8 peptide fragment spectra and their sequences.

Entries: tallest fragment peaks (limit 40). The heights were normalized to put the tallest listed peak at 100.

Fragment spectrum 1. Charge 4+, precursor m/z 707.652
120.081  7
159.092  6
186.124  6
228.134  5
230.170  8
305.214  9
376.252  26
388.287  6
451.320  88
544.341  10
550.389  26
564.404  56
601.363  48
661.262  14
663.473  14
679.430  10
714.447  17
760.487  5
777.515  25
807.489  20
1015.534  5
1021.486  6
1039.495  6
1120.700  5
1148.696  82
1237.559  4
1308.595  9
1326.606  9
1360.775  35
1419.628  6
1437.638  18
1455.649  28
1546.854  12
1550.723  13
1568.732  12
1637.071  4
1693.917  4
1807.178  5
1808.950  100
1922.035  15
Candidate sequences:
#1 (tmtpro)-TFYK(tmtpro)PDWFDIVGAEVK(tmtpro) (99%)
Chemical formula: C117[13C]21H206N22[15N]6O34; Intensity explained: 56%; Backbone bonds with an ion: 10 of 15; Residues the ladder does not order: T1-K4, P5-D6, G12-A13
Assignments:
mz,ion
1808.950,b(9)
451.320,y(1)
1148.696,b(4)
1360.775,b(6)
550.389,y(2)
807.489,y(5)
1922.035,b(10)
661.262,internal PDWFD
1546.854,b(7)
679.430,y(3)
305.214,cleaved tag
120.081,F immonium
159.092,W immonium
228.134,internal VGA
1120.700,a(4)
1693.917,b(8)

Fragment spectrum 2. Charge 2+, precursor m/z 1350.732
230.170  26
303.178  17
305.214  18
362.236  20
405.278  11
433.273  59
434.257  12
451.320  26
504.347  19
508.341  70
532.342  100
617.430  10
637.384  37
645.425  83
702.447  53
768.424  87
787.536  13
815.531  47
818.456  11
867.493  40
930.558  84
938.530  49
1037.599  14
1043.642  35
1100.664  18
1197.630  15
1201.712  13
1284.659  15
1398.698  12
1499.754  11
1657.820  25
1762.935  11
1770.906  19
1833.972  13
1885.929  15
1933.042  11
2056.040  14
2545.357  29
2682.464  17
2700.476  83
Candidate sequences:
#1 (tmtpro)-GAVIGIDLGTTNSC(cam)VAVMEGK(tmtpro) (99%)
Chemical formula: C103[13C]14H200N26[15N]4O37S2; Intensity explained: 91%; Backbone bonds with an ion: 20 of 20; Residues the ladder does not order: none
Assignments:
mz,ion
532.342,b(3)
768.424,y(4)
930.558,b(7)
2700.476,p
645.425,b(4)
508.341,y(2)
433.273,b(2)
702.447,b(5)
938.530,y(6)
815.531,b(6)
867.493,y(5)
637.384,y(3)
1043.642,b(8)
451.320,y(1)
1657.820,y(13)
362.236,b(1)
1770.906,y(14)
504.347,a(3)
1100.664,b(9)
305.214,cleaved tag
1284.659,y(9)
1885.929,y(15)
1197.630,y(8)
1037.599,y(7)
2056.040,y(17)
1833.972,b(16)
787.536,a(6)
1201.712,b(10)
1398.698,y(10)
405.278,a(2)
1933.042,b(17)
1499.754,y(11)
1762.935,b(15)
617.430,a(4)

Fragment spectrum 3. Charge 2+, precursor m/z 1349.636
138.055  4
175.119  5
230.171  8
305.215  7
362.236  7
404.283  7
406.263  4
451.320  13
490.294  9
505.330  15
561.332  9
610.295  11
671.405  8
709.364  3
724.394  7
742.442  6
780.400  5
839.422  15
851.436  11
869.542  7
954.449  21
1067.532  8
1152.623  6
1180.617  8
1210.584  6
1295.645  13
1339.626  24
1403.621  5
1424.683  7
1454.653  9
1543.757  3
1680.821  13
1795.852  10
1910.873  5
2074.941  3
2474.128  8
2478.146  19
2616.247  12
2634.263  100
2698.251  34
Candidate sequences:
#1 (tmtpro)-GQAYDDLLDEFM(ox)EAAVSQYGR (99%)
Chemical formula: C111[13C]7H177N27[15N]2O41S; Intensity explained: 54%; Backbone bonds with an ion: 15 of 20; Residues the ladder does not order: F11-E13, S17-G20
Assignments:
mz,ion
2698.251,p
1339.626,y(12)-CH4SO
954.449,b(6)
839.422,b(5)
1295.645,b(9)
1680.821,y(15)-CH4SO
851.436,y(8)
610.295,y(5)
1795.852,y(16)-CH4SO
561.332,b(3)
490.294,b(2)
1454.653,y(13)-CH4SO
1067.532,b(7)
1180.617,b(8)
305.215,cleaved tag
1424.683,b(10)
724.394,b(4)
362.236,b(1)
1210.584,y(11)-CH4SO
1152.623,a(8)
780.400,y(7)
1403.621,y(12)
175.119,y(1)
1910.873,y(17)-CH4SO
709.364,y(6)

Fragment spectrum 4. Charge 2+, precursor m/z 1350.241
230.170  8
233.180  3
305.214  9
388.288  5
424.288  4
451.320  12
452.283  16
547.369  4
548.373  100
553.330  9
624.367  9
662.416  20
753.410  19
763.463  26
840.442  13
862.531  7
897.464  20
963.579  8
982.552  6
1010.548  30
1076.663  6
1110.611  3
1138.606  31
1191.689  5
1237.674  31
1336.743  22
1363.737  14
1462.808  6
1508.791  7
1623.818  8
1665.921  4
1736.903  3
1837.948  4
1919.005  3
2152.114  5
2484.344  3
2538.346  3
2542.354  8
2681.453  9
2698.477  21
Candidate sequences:
#1 (tmtpro)-FTAESGIQVVGDDLTVTNPK(tmtpro) (99%)
Chemical formula: C107[13C]14H197N25[15N]4O39; Intensity explained: 87%; Backbone bonds with an ion: 18 of 19; Residues the ladder does not order: G11-D12
Assignments:
mz,ion
548.373,y(2)
1138.606,b(8)
1237.674,b(9)
1010.548,b(7)
763.463,y(4)
1336.743,b(10)
662.416,y(3)
897.464,b(6)
753.410,b(4)
452.283,b(1)
1363.737,y(10)
840.442,b(5)
451.320,y(1)
553.330,b(2)
624.367,b(3)
305.214,cleaved tag
963.579,y(6)
1623.818,b(13)
862.531,y(5)
1508.791,b(12)
982.552,a(7)
1462.808,y(11)
1076.663,y(7)
1191.689,y(8)
2152.114,b(18)
424.288,a(1)
1837.948,b(15)
1736.903,b(14)
1110.611,a(8)
1919.005,b(16)-H2O

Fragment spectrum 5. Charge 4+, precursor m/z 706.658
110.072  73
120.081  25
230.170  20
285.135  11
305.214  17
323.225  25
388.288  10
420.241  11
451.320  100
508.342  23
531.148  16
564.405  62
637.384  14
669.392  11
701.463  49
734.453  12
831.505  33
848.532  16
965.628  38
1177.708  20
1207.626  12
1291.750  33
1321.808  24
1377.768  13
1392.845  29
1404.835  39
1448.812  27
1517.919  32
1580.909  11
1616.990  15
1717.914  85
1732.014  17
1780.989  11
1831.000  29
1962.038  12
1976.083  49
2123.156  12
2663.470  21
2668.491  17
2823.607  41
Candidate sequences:
#1 (tmtpro)-DLK(tmtpro)PDNILVDEDFHIK(tmtpro) (99%)
Chemical formula: C110[13C]21H210N24[15N]6O37; Intensity explained: 63%; Backbone bonds with an ion: 12 of 15; Residues the ladder does not order: L2-K3, P4-D5, E11-D12
Assignments:
mz,ion
451.320,y(1)
110.072,H immonium
564.405,y(2)
701.463,y(3)
1976.083,b(12)
2823.607,p
1404.835,b(7)
965.628,b(3)
831.505,y(4)-NH3
1291.750,b(6)
1517.919,b(8)
120.081,F immonium
1177.708,b(5)
1732.014,b(10)
305.214,cleaved tag
848.532,y(4)
1616.990,b(9)
2123.156,b(13)
1207.626,y(7)
420.241,b(1)
285.135,internal FH

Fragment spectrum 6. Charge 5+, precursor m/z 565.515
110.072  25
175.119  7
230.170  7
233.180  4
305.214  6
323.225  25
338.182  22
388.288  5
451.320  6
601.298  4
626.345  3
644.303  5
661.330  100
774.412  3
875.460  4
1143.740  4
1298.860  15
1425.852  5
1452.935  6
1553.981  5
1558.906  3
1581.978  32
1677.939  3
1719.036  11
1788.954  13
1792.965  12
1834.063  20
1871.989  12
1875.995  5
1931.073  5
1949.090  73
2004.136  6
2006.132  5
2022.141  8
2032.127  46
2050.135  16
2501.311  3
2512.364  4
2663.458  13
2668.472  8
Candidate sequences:
#1 (tmtpro)-EK(tmtpro)K(tmtpro)PGEHDDTIPPEYR (99%)
Chemical formula: C107[13C]21H202N26[15N]6O38; Intensity explained: 73%; Backbone bonds with an ion: 10 of 15; Residues the ladder does not order: E1-K3, P4-G5, P12-E14
Assignments:
mz,ion
661.330,y(5)
1949.090,b(9)
2032.127,b(10)-H2O
1581.978,b(6)
110.072,H immonium
338.182,y(2)
1834.063,b(8)
2050.135,b(10)
1298.860,b(3)
1719.036,b(7)
2022.141,a(10)
175.119,y(1)
305.214,cleaved tag
1452.935,b(5)
644.303,y(5)-NH3
1553.981,a(6)
1931.073,b(9)-H2O
875.460,y(7)
774.412,y(6)

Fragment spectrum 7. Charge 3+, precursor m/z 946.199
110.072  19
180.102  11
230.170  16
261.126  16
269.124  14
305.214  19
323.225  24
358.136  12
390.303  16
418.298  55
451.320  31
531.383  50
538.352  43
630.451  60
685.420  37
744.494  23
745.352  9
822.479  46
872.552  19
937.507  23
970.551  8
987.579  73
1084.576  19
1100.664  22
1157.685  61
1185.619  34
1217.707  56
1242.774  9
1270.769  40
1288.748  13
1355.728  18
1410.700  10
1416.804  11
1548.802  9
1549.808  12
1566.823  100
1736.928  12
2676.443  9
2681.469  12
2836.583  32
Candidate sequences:
#1 (tmtpro)-ILVNQDIGLPNGLTFDHFSK(tmtpro) (99%)
Chemical formula: C118[13C]14H208N28[15N]4O36; Intensity explained: 83%; Backbone bonds with an ion: 17 of 19; Residues the ladder does not order: P10-N11, G12-L13
Assignments:
mz,ion
1566.823,y(11)
987.579,b(6)
1157.685,b(8)
630.451,b(3)
418.298,b(1)
531.383,b(2)
822.479,y(4)
538.352,y(2)
1270.769,b(9)
685.420,y(3)
1185.619,y(7)
2836.583,p
451.320,y(1)
937.507,y(5)
744.494,b(4)
1100.664,b(7)
110.072,H immonium
872.552,b(5)
305.214,cleaved tag
1084.576,y(6)
1355.728,y(9)
390.303,a(1)
269.124,internal PNG
358.136,internal NQD
1549.808,y(11)-NH3
1736.928,y(13)
1548.802,y(11)-H2O
1242.774,a(9)
970.551,b(6)-NH3

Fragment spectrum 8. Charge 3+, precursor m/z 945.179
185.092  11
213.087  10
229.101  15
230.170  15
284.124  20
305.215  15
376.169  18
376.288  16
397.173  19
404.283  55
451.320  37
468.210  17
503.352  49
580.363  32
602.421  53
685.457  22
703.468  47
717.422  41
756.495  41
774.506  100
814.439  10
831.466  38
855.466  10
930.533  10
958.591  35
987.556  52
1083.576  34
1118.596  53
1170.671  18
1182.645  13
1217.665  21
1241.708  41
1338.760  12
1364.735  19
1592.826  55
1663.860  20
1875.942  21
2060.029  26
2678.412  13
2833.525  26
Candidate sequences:
#1 (tmtpro)-VVVTAPSPDAPMFVMGVNHEK(tmtpro) (99%)
Chemical formula: C115[13C]14H207N27[15N]4O35S2; Intensity explained: 93%; Backbone bonds with an ion: 18 of 20; Residues the ladder does not order: P6-S7, P8-D9
Assignments:
mz,ion
774.506,b(5)
404.283,b(1)
1592.826,y(11)
1118.596,y(7)
602.421,b(3)
987.556,y(6)
503.352,b(2)
703.468,b(4)
717.422,y(3)
756.495,b(5)-H2O
1241.708,b(10)
831.466,y(4)
451.320,y(1)
958.591,b(7)
580.363,y(2)
2833.525,p
2060.029,y(16)
685.457,b(4)-H2O
1217.665,y(8)
1875.942,y(14)
284.124,internal PDA
1663.860,y(12)
397.173,internal PSPD
1364.735,y(9)
376.169,internal PMF
1170.671,b(9)
468.210,internal PSPDA
376.288,a(1)
229.101,internal PM
305.215,cleaved tag
1338.760,b(11)
185.092,internal PS
930.533,y(5)
213.087,internal PD
814.439,y(4)-NH3

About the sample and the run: Sample organism: Python bivittatus. Proteolysis: trypsin. The instrument in this experiment was Q Exactive HF-X. Where isotope peaks gave a fragment's charge, it was converted to its singly charged m/z.